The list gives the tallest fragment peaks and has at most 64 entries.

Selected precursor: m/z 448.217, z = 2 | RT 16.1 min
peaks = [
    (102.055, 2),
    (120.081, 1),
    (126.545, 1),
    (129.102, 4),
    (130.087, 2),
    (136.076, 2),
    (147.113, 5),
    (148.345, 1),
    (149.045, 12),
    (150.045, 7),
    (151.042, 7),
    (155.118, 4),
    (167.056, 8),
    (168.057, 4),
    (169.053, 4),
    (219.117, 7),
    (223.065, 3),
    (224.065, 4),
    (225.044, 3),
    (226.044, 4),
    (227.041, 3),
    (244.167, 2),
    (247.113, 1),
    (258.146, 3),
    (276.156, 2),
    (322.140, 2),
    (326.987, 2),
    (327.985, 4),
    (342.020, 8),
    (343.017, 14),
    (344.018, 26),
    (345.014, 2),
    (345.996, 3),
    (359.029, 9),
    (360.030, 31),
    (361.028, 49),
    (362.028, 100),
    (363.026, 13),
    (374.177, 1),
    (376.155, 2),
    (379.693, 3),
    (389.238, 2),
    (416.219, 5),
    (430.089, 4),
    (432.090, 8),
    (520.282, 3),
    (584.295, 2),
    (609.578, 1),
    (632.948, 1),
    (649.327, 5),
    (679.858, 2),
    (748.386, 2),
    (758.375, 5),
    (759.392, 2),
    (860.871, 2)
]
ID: M[+15.9949]VEMLEK
Assignment confidence: good
Calculated mass: 894.4191 Da; Explained intensity: 11%; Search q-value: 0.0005; Protein: p21-activated protein kinase-interacting protein 1 (PAK1IP1, Q9NWT1); Protein positions: 375-381
Fragment ions: [(219.117, "a2"), (147.113, "y1"), (649.327, "y5"), (416.219, "precursor-64(2+)"), (129.102, "y1-18"), (520.282, "y4"), (258.146, "y2-18"), (276.156, "y2"), (130.087, "y1-17"), (376.155, "b3"), (748.386, "y6"), (389.238, "y3"), (102.055, "imm(E)"), (247.113, "b2")]

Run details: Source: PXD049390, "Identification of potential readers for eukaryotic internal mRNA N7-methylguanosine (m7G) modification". The sample derives from Homo sapiens. Conditions of this sample: strain: HepG2; material: cell lysate; extract: biotinylated RNA probe streptavidin pull-down; fraction: gel band 06. Digestion of the proteins employed trypsin. Acquisition was done on Orbitrap Fusion Lumos.